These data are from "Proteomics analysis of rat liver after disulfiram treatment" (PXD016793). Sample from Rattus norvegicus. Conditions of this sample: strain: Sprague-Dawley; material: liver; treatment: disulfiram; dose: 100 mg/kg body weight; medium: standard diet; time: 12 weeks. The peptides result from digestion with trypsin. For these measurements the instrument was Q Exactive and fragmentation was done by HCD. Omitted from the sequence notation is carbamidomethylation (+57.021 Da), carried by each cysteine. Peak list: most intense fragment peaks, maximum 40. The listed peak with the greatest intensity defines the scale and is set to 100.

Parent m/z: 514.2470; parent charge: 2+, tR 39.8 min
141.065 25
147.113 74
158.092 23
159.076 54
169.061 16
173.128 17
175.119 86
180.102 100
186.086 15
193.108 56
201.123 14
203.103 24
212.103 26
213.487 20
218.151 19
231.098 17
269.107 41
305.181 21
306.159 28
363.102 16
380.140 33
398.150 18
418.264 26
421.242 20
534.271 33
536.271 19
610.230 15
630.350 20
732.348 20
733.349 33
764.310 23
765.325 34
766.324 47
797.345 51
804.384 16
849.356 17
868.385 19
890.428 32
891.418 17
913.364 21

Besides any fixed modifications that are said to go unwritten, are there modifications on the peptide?
None.

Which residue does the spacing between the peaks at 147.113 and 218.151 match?
A difference of 71.038 is observed; it matches alanine (A), residue mass 71.037.

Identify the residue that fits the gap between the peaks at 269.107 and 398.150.
The gap equals 129.043 and corresponds to glutamate (E), which has a residue mass of 129.043.

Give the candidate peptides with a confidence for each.
HMEPDLSAK [very strong]

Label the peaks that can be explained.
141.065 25 none
147.113 74 y1
158.092 23 none
159.076 54 none
169.061 16 none
173.128 17 none
175.119 86 none
180.102 100 none
186.086 15 none
193.108 56 none
201.123 14 y2-NH3
203.103 24 none
212.103 26 none
213.487 20 none
218.151 19 y2
231.098 17 none
269.107 41 b2
305.181 21 y3
306.159 28 none
363.102 16 none
380.140 33 b3-H2O
398.150 18 b3
418.264 26 y4
421.242 20 none
534.271 33 none
536.271 19 none
610.230 15 b5
630.350 20 y6
732.348 20 none
733.349 33 none
764.310 23 none
765.325 34 none
766.324 47 none
797.345 51 none
804.384 16 none
849.356 17 none
868.385 19 none
890.428 32 y8
891.418 17 none
913.364 21 none

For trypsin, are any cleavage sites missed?
Missed sites: 0.